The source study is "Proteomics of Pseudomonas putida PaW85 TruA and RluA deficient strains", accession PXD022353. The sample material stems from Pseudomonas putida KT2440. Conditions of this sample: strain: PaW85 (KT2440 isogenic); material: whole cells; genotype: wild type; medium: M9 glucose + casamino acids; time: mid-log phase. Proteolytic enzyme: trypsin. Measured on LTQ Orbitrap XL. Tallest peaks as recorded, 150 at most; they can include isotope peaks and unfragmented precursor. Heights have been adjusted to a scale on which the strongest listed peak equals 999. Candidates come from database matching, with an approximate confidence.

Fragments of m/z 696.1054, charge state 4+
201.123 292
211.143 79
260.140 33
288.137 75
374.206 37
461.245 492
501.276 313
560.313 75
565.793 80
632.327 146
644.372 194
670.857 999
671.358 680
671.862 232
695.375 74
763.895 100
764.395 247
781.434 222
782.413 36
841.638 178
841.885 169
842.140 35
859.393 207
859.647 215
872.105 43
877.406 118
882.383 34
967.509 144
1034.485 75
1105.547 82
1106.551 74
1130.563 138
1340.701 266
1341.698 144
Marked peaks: y7 = 644.372, y8 = 781.434, y9 = 967.509, y10 = 1130.563, y10²⁺ = 565.793, y12 = 1340.701, y12²⁺ = 670.857, y13²⁺ = 763.895, b2 = 201.123, b7 = 782.413, b7-H2O = 764.395, internal PI = 211.143, internal PIY = 374.206, y12²⁺ 13C = 671.358, y12²⁺ 13C2 = 671.862, y12 13C = 1341.698
Potential peptides:
  TVAFSYIGSDITWPIYWHGALGQAK [0.90]
Modified residues: none; Monoisotopic mass: 2780.3962 Da; Bond coverage: 8 of 24; Protein: Enoyl-[acyl-carrier-protein] reductase [NADH] (fabV, Q88E33); Residues: 222-246; Protein's organism: Pseudomonas putida; Precursor neutral mass: 2780.392 Da; Order not shown by the fragments: T1-V2, A3-I7, G8-T12, P14-I15, G19-K25